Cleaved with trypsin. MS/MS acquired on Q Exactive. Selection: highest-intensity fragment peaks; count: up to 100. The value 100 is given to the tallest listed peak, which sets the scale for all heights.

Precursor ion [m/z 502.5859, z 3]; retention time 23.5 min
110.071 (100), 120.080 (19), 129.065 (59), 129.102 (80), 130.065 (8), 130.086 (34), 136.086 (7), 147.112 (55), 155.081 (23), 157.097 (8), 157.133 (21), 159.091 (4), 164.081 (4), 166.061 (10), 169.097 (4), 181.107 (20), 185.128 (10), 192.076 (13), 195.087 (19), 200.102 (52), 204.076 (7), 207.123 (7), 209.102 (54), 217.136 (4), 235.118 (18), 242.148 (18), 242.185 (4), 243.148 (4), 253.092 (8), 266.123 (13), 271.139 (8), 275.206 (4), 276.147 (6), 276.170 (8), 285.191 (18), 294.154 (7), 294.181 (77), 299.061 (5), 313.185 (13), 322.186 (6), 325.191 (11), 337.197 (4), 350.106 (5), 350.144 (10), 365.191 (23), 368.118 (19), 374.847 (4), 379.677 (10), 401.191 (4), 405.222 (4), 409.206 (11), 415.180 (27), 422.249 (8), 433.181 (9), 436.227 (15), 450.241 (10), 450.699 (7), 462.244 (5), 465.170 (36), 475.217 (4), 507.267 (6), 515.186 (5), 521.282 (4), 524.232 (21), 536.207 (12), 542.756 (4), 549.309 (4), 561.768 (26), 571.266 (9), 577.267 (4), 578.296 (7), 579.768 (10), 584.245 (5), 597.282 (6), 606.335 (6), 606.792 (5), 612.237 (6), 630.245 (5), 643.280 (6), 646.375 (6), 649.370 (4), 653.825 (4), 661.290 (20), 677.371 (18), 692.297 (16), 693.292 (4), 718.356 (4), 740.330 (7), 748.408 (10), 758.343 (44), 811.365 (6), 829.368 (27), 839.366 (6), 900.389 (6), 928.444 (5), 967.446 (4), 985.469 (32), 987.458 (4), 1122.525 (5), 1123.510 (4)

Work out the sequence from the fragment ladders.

The precursor m/z of 502.5859 at charge 3+ translates to a neutral mass of 1504.736 Da.

Reading from the C-terminal end, the y series starts at water plus a proton (19.018):
y1 147.112: +128.094 = K
y2 294.181: +147.069 = F
y3 409.206: +115.025 = D
y4 524.232: +115.026 = D
y5 661.290: +137.058 = H
y6 758.343: +97.053 = P
y8 928.444: +170.101 = tentatively A + V, or G + L/I, order unknown
y9 985.469: +57.025 = G
y10 1122.525: +137.056 = H
Going from the last y ion to the whole peptide (MH+): 383.22 = an unresolved gap

b series, read from the N-terminus, beginning at a proton (1.007):
b(n) 129.065: +128.058 = tentatively Q, or A + G, order unknown
b(n) 200.102: +71.037 = A
b(n) 313.185: +113.083 = L/I
b(n) 521.282: +208.097 = tentatively A + H, order unknown
b(n) 578.296: +57.014 = G
b(n) 677.371: +99.075 = V
b(n) 748.408: +71.037 = A

Given the precursor mass, the b ion at 313.185 and the y ion at 1122.525 break bonds that are 71.04 apart: A

That gives [gap 128.058]ALAHGVAPHDDFK; these steps do not settle the rest. L stands for leucine or isoleucine, which have the same mass.

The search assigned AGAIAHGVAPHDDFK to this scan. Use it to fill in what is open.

128.058: AG, 128.059 by calculation
Peptide mass: 1504.742 Da (calculated).

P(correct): 99%
Peaks accounted for:
* 110.071 = immonium H
* 120.080 = immonium F
* 129.065 = b2
* 129.102 = y1-18
* 130.086 = y1-17
* 147.112 = y1
* 157.097 = internal GV
* 157.133 = internal AI-28
* 169.097 = internal AP
* 181.107 = internal AH-28
* 185.128 = internal AI
* 195.087 = internal HG
* 200.102 = b3
* 207.123 = internal PH-28
* 209.102 = internal AH
* 235.118 = internal PH
* 242.148 = internal GAI
* 253.092 = internal HD
* 266.123 = internal AHG
* 276.170 = y2-18
* 285.191 = a4
* 294.154 = internal HGV
* 294.181 = y2
* 313.185 = b4
* 322.186 = internal IAH
* 350.144 = internal PHD
* 365.191 = internal AHGV
* 368.118 = internal HDD
* 379.677 = y6^2
* 405.222 = internal VAPH
* 409.206 = y3
* 465.170 = internal PHDD
* 515.186 = internal HDDF
* 521.282 = b6
* 524.232 = y4
* 561.768 = y10^2
* 578.296 = b7
* 597.282 = y11^2
* 606.792 = b13^2
* 612.237 = internal PHDDF
* 643.280 = y5-18
* 649.370 = a8
* 653.825 = y12^2
* 661.290 = y5
* 677.371 = b8
* 740.330 = y6-18
* 748.408 = b9
* 758.343 = y6
* 811.365 = y7-18
* 928.444 = y8
* 967.446 = y9-18
* 985.469 = y9
* 1122.525 = y10